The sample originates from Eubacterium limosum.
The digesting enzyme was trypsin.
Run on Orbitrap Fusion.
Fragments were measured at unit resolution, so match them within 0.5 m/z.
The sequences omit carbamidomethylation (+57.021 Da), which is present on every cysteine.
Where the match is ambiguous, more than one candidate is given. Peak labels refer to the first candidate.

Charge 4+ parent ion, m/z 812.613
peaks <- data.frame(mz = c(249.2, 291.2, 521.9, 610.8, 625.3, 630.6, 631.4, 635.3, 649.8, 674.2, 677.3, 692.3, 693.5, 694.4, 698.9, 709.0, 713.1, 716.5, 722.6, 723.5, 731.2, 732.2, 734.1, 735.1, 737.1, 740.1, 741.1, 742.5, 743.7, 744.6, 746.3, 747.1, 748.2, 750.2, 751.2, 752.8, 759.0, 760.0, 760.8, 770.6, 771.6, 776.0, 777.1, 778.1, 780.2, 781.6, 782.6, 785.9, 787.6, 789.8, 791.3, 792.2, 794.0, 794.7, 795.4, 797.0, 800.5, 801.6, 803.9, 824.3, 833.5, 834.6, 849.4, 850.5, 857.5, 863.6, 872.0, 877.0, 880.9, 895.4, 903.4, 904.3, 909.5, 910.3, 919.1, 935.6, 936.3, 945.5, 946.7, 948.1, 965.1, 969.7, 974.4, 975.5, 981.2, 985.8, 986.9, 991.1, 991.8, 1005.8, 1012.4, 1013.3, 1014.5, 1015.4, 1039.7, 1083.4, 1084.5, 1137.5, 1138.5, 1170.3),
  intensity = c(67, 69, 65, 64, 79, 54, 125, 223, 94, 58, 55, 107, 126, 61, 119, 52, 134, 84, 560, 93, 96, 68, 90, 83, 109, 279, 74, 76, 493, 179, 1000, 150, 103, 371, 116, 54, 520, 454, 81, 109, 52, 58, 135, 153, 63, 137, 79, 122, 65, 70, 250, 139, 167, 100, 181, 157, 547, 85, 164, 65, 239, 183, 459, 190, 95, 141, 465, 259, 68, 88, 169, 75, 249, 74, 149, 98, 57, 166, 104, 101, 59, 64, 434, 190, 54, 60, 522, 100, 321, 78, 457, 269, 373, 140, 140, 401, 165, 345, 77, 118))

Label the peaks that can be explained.
291.2 y3, 635.3 y7, 750.2 y8, 849.4 y9, 1012.4 y10, 1083.4 y11, 610.8 y12²⁺, 776.0 y15²⁺, 877.0 y17²⁺, 945.5 y18²⁺, 1039.7 y20²⁺, 1137.5 y22²⁺, 759.0 y22³⁺, 974.4 b8, 1014.5 b18²⁺, 722.6 b19³⁺, 746.3 b20³⁺, 800.5 b21³⁺, 872.0 b23³⁺, 824.3 y16-H2O²⁺, 249.2 a2, 833.5 y16²⁺ or b22³⁺, 751.2 y8 iso1, 850.5 y9 iso1, 975.5 b8 iso1, 1013.3 y10 iso1, 1084.5 y11 iso1

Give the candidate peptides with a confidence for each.
YIMDHSNIPVMGHSDGICHAYVDASADSGK (very strong)